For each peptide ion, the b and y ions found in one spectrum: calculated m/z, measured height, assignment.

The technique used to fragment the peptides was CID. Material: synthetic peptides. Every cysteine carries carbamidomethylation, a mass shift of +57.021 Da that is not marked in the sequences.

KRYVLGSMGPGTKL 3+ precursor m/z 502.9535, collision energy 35
258.163,230 y_5++
260.197,149 y_2
274.171,34 b_4++
285.203,34 b_2
286.674,34 y_6++
330.713,207 b_5++
352.194,115 y_7++
359.224,34 b_6++
361.245,80 y_3
395.710,69 y_8++
402.740,184 b_7++
418.266,149 y_4
424.221,80 y_9++
448.267,80 b_3
468.260,482 b_8++
480.763,230 y_10++
496.771,586 b_9++
515.319,505 y_5
530.297,23 y_11++
545.297,46 b_10++
547.335,161 b_4
572.340,999 y_6
573.808,126 b_11++
611.829,46 y_12++
624.332,459 b_12++
660.419,172 b_5
688.379,689 b_13++
689.879,287 y_13++
703.381,230 y_7
717.441,138 b_6
790.413,126 y_8
804.473,80 b_7
847.434,356 y_9
935.513,69 b_8
960.518,23 y_10
992.535,46 b_9

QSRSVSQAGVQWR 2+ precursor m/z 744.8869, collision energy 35
358.696,53 y_6++
361.198,158 y_2
372.199,263 b_3
387.199,210 b_7++
451.228,105 b_9++
459.231,158 b_4
466.241,105 y_8++
489.257,263 y_3
515.775,53 y_9++
558.299,263 b_5
559.291,368 y_10++
564.791,158 b_11++
588.325,210 y_4
637.342,210 y_11++
645.331,789 b_6
657.831,210 b_12++
680.858,631 y_12++
716.384,683 y_6
773.390,105 b_7
844.442,473 y_7
901.449,158 b_9
931.474,999 y_8
1000.517,631 b_10
1030.543,368 y_9
1117.575,683 y_10
1128.576,579 b_11
1314.655,421 b_12

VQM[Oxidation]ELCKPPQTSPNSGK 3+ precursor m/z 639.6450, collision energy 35
228.134,70 b_2
375.170,20 b_3
458.230,20 y_9++
501.741,20 b_8++
502.262,40 y_5
504.212,30 b_4
506.757,110 y_10++
550.267,10 b_9++
570.804,140 y_11++
589.294,30 y_6
614.297,20 b_10++
617.296,60 b_5
650.819,140 y_12++
690.342,50 y_7
707.361,160 y_13++
708.336,30 b_12++
771.883,250 y_14++
777.327,40 b_6
813.884,90 b_14++
845.400,999 y_15++
905.422,30 b_7
915.453,40 y_9
1012.506,80 y_10

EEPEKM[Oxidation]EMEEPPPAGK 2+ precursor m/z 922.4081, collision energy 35
372.224,75 y_4
469.277,175 y_5
566.330,999 y_6
616.270,25 y_11++
680.318,250 y_12++
695.372,125 y_7
744.839,50 y_13++
760.318,50 b_6
785.326,75 b_13++
824.415,100 y_8
849.355,300 b_15++
857.887,50 y_15++
889.361,50 b_7
955.455,50 y_9
1020.401,175 b_8
1084.498,50 y_10
1149.444,75 b_9
1231.533,125 y_11
1278.486,250 b_10
1359.628,50 y_12

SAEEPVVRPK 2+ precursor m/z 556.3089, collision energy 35
159.076,20 b_2
244.166,40 y_2
288.119,80 b_3
348.232,110 y_6++
400.267,120 y_3
412.753,40 y_7++
417.162,110 b_4
477.274,140 y_8++
499.335,90 y_4
512.793,40 y_9++
514.214,20 b_5
598.404,60 y_5
613.283,20 b_6
695.456,999 y_6
712.351,40 b_7
824.499,120 y_7
868.452,80 b_8
953.541,50 y_8

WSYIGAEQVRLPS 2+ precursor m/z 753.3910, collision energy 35
274.119,20 b_2
316.187,120 y_3
437.182,110 b_3
472.288,519 y_4
535.304,40 y_10++
550.266,110 b_4
571.356,270 y_5
595.801,150 b_10++
607.287,30 b_5
616.835,160 y_11++
652.343,210 b_11++
660.351,50 y_12++
678.325,70 b_6
699.415,220 y_6
700.870,200 b_12++
807.367,50 b_7
828.457,250 y_7
899.495,190 y_8
935.426,90 b_8
956.516,999 y_9
1034.494,230 b_9
1069.600,280 y_10
1190.595,240 b_10
1232.663,80 y_11
1303.679,629 b_11
1319.695,20 y_12